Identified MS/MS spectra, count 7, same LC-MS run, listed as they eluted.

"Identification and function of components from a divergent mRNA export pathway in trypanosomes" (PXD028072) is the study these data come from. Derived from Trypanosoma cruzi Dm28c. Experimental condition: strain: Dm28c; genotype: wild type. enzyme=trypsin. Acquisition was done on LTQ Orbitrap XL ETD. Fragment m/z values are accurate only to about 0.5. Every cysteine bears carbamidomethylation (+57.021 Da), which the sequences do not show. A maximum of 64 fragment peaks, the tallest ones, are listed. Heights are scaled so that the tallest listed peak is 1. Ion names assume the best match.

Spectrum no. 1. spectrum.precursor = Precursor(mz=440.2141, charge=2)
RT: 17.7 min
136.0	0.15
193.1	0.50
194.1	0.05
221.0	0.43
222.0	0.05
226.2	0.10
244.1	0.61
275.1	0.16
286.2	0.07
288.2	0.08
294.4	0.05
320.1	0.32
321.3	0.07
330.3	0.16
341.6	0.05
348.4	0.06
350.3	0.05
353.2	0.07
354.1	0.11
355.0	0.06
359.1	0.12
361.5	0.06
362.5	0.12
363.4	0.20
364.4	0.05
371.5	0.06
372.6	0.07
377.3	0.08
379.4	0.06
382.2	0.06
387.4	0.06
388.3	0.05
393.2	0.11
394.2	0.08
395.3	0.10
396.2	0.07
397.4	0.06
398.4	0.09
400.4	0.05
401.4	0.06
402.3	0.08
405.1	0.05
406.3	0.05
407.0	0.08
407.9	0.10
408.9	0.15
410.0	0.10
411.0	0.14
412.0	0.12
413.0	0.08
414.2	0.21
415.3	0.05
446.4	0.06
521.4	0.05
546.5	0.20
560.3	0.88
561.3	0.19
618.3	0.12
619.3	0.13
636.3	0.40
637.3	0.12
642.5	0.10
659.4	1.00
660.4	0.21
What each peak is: y2 +PK = 244.1 | y3 +D = 359.1 | y5 +NS = 560.3 | y6 +V = 659.4 | y6 2+ = 330.3 | b2 +GY = 221.0 | b3 +V = 320.1 | b6 +NSD = 636.3 | y2-H2O = 226.2 | b6-H2O = 618.3 | a2 = 193.1 | Y immonium = 136.0 | y5 isotope = 561.3 | b6 isotope = 637.3 | y6 isotope = 660.4
Best hit: GYVNSDPK 99%
Formula: C38H58N10O14
Theoretical neutral mass: 878.4134 Da
Bond coverage: 4 of 7
Source protein: 3-oxo-5-alpha-steroid 4-dehydrogenase (TCDM_03956, V5BMF2)
Taxon: Trypanosoma cruzi

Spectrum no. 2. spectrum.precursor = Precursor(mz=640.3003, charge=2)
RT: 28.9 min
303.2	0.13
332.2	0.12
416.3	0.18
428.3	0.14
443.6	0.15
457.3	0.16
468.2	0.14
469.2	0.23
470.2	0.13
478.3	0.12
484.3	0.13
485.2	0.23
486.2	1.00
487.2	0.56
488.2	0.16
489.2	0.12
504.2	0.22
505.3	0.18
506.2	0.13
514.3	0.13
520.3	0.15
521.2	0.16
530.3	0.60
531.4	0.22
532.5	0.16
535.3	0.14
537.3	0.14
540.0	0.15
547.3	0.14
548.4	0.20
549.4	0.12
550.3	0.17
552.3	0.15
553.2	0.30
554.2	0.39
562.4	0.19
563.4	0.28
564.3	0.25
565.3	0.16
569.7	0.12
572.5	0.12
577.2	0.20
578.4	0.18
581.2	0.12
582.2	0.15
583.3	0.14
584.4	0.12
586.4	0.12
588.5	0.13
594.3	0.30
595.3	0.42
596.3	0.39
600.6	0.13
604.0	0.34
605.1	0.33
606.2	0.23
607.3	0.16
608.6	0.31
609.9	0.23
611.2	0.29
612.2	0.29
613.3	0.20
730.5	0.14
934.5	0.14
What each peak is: y2 +QR = 303.2 | y3 +I = 416.3 | y4 +N = 530.3 | y6 +SI = 730.5 | y8 +GM(+15.99) = 934.5 | b5 = 550.3 | y4 isotope = 531.4
Best hit: SEEGM(+15.99)SINIQR 90%
Formula: C50H86N16O21S
Theoretical neutral mass: 1278.5874 Da
Bond coverage: 5 of 10
Source protein: 60S ribosomal protein L13 (TCDM_00273, V5BX72)
Taxon: Trypanosoma cruzi

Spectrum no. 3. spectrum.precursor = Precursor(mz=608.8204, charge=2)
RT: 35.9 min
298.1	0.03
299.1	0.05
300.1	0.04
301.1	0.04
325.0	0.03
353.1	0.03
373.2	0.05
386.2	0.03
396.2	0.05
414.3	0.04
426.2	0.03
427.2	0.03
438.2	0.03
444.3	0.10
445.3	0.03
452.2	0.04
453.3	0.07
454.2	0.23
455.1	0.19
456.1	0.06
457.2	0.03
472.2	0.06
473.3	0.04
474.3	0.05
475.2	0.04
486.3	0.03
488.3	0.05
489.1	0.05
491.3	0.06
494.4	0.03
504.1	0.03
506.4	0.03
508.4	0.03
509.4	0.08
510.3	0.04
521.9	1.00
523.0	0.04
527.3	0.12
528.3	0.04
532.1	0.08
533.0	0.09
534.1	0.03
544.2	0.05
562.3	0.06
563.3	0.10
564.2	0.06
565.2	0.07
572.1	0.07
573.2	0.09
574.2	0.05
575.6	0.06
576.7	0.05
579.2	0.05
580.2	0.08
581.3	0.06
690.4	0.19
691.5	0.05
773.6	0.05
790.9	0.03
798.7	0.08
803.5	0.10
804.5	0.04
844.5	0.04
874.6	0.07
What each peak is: y3 +PTR = 373.2 | y4 +A = 444.3 | y6 +VM(+15.99) = 690.4 | y7 +L = 803.5 | y8 +A = 874.6 | y10 2+ +PA = 521.9 | b5 = 414.3 | b6 +L = 527.3 | b9 +VM(+15.99)A = 844.5 | b5-H2O = 396.2 | b6-H2O = 509.4 | a5 = 386.2 | y4 isotope = 445.3 | b6 isotope = 528.3 | y6 isotope = 691.5 | y7 isotope = 804.5
Best hit: SSPAALVM(+15.99)APTR 99%
Formula: C51H89N15O17S
Theoretical neutral mass: 1215.6282 Da
Bond coverage: 6 of 11
Source protein: Probable eukaryotic initiation factor 4A (TCDM_00483, V5BS80)
Taxon: Trypanosoma cruzi

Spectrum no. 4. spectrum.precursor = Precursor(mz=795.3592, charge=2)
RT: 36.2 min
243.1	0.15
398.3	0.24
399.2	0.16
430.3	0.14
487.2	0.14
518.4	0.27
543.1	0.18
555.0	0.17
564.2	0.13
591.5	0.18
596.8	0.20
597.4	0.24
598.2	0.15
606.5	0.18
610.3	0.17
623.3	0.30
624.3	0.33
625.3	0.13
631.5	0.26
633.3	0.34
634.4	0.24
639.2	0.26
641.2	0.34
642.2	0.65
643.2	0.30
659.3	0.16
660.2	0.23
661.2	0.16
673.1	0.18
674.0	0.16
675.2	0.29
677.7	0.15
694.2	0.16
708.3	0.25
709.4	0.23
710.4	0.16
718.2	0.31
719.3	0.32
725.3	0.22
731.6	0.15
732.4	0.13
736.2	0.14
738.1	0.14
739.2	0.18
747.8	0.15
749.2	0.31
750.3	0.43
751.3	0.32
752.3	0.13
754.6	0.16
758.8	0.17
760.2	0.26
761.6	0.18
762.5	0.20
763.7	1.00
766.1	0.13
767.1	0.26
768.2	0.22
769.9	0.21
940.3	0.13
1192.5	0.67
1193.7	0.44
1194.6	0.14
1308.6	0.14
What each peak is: y4 = 518.4 | y5 +D = 633.3 | y10 = 1192.5 | y10 2+ = 596.8 | y12 2+ +QD = 718.2 | y13 2+ +P = 767.1 | b4 = 398.3 | b6-H2O = 564.2 | b9-NH3 = 940.3 | y10 isotope = 1193.7
Best hit: GPQDPSEM(+15.99)VDTLER 90%
Formula: C64H104N18O27S
Theoretical neutral mass: 1588.7039 Da
Bond coverage: 5 of 13
Source protein: ATP-dependent 6-phosphofructokinase (pfk, V5DTU9)
Taxon: Trypanosoma cruzi

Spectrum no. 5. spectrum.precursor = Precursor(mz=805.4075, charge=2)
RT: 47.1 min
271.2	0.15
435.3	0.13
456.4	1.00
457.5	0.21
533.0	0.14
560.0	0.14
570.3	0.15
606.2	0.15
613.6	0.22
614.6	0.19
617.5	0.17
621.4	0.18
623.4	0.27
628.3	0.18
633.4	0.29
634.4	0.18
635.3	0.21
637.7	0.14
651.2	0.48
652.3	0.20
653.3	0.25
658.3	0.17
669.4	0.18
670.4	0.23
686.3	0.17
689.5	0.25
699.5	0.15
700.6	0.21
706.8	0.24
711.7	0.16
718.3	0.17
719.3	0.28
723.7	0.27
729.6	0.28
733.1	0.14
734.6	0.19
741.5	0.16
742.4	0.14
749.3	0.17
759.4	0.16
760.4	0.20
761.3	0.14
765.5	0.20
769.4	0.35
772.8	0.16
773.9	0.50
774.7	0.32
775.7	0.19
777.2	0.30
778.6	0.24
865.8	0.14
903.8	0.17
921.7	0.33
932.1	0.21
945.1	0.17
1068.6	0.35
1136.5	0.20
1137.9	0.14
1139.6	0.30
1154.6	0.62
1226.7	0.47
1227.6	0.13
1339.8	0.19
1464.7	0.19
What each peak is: y4 = 456.4 | y8 = 921.7 | y9 +M(+15.99) = 1068.6 | y10 +A = 1139.6 | y11 +S = 1226.7 | y12 +I = 1339.8 | y13 2+ +Q = 734.6 | b3 +AAQ = 271.2 | b7 = 689.5 | b11 = 1154.6 | b11-H2O = 1136.5 | y4 isotope = 457.5 | y11 isotope = 1227.6
Best hit: AAQISAM(+15.99)FCSAPLVK 99%
Formula: C70H116N18O21S2
Theoretical neutral mass: 1608.8004 Da
Bond coverage: 7 of 14
Source protein: Phosphotransferase (TCDM_04644, V5BQ43)
Taxon: Trypanosoma cruzi

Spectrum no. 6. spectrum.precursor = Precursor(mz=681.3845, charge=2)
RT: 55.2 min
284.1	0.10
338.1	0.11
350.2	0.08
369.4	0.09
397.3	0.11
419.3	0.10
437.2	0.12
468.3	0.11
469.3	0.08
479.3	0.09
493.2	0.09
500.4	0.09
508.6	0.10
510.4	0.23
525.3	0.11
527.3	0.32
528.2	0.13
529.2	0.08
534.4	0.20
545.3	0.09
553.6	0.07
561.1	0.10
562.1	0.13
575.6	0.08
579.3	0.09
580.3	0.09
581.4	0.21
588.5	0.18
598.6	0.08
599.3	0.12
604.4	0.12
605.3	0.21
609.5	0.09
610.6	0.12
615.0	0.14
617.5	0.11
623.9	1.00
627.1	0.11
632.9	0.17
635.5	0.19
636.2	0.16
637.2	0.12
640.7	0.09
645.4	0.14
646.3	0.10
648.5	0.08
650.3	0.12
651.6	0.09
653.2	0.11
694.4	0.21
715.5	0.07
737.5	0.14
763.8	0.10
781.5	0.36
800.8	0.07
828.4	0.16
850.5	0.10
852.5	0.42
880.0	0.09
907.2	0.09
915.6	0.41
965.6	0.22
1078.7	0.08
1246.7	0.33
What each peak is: y4 = 437.2 | y5 +P = 534.4 | y6 +C = 694.4 | y7 +S = 781.5 | y8 +A = 852.5 | y9 +L = 965.6 | y10 +L = 1078.7 | b4 = 397.3 | b5 +L = 510.4 | b6 +A = 581.4 | b8 +SC = 828.4 | b12 = 1246.7 | b12 2+ = 623.9 | y4-H2O = 419.3 | a4 = 369.4 | a6 = 553.6
Best hit: LAVLLASCPHLAP 99%
Formula: C62H104N16O16S
Theoretical neutral mass: 1360.7537 Da
Bond coverage: 8 of 12
Source protein: Methylthioadenosine phosphorylase (TCDM_08804, V5D7F9)
Taxon: Trypanosoma cruzi

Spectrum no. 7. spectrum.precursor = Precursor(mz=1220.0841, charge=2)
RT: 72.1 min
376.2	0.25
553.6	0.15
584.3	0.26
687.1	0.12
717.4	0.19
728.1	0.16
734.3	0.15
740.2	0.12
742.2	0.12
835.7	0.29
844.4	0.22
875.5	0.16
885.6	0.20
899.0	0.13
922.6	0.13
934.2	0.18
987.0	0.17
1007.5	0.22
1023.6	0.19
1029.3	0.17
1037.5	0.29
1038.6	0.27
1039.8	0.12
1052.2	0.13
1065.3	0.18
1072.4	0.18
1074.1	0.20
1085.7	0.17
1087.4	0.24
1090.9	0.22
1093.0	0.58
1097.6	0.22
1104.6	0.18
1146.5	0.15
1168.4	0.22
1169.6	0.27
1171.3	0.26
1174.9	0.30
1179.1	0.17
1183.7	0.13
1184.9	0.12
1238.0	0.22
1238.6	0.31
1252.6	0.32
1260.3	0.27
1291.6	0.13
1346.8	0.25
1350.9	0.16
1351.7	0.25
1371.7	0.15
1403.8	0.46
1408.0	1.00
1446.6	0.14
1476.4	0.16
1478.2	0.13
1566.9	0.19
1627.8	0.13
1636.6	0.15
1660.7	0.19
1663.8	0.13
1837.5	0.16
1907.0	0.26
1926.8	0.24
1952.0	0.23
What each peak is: y8 = 1037.5 | y11 +ITV = 1350.9 | y13 +SE = 1566.9 | y14 +P = 1663.8 | y20 2+ = 1146.5 | b3 +FID = 376.2
Best hit: FIDLDGDPSEITVYVIDEDQR 90%
Formula: C107H163N25O40
Theoretical neutral mass: 2438.1489 Da
Bond coverage: 6 of 20
Source protein: C2 domain-containing protein (TCDM_06709, V5BG00)
Taxon: Trypanosoma cruzi